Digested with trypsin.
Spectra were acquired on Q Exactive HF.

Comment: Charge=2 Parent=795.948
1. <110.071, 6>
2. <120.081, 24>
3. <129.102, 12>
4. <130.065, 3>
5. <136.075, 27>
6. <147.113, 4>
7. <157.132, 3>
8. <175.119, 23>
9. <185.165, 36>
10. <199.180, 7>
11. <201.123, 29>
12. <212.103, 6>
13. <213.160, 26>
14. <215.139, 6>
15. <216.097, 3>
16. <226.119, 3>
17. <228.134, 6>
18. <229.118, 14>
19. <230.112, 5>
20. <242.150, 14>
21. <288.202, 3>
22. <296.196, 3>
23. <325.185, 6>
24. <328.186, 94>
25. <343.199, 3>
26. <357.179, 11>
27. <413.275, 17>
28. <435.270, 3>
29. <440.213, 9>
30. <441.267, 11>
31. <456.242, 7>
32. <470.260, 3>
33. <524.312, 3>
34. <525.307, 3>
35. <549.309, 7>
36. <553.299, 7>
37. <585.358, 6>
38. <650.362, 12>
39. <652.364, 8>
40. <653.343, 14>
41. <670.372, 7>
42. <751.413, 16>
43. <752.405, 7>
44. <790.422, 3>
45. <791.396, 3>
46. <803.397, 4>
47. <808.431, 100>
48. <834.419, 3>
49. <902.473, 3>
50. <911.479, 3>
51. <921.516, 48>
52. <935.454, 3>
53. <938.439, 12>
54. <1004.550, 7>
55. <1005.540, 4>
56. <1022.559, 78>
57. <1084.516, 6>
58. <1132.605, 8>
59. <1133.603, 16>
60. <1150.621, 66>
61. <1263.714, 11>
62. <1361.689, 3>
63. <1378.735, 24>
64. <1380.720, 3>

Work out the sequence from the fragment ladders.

With a charge of 2+, the precursor at m/z 795.948 amounts to 1589.881 Da as a neutral molecule.

y series, C-terminal end first, starting from the mass of water plus a proton (19.018):
y1 175.119: +156.101 = R
y2 288.202: +113.083 = L/I
y3 435.270: +147.068 = F
y4 549.309: +114.039 = N
y5 650.362: +101.053 = T
y6 751.413: +101.051 = T
y7 808.431: +57.018 = G
y8 921.516: +113.085 = L/I
y9 1022.559: +101.043 = T
y10 1150.621: +128.062 = Q
y11 1263.714: +113.093 = L/I
y12 1378.735: +115.021 = D
From: last y ion; to: whole peptide (MH+); difference: 212.15 = a gap that could be L/I + V

In the b series, reading runs from the N-terminus and begins at a proton (1.007):
b2 213.160: +212.153 = a gap that could be L/I + V
b3 328.186: +115.026 = D
b4 441.267: +113.081 = L/I
b6 670.372: +229.105 = a gap that could be Q + T

So far the sequence reads <gap 212.153>DLQTLGTTNFLR, with masses in place of the unread parts. L is written for L/I.

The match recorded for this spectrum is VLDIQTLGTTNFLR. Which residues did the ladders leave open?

- VL: calculated 212.152, observed 212.153
Its calculated mass is 1589.878 Da, and the precursor gives 1589.881.

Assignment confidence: 99%
Fragment ions: 120.081 imm. F; 175.119 y1; 185.165 a2; 201.123 internal LD-28; 212.103 internal QT-18; 213.160 b2; 215.139 internal TL; 216.097 internal TN; 229.118 internal LD; 230.112 internal QT; 242.150 internal IQ; 288.202 y2; 325.185 internal IQT-18; 328.186 b3; 343.199 internal IQT; 357.179 internal DIQ; 413.275 a4; 435.270 y3; 441.267 b4; 470.260 internal LDIQ; 549.309 y4; 650.362 y5; 652.364 b6-18; 653.343 b6-17; 670.372 b6; 751.413 y6; 790.422 y7-18; 791.396 y7-17; 808.431 y7; 921.516 y8; 1004.550 y9-18; 1005.540 y9-17; 1022.559 y9; 1132.605 y10-18; 1133.603 y10-17; 1150.621 y10; 1263.714 y11; 1361.689 y12-17; 1378.735 y12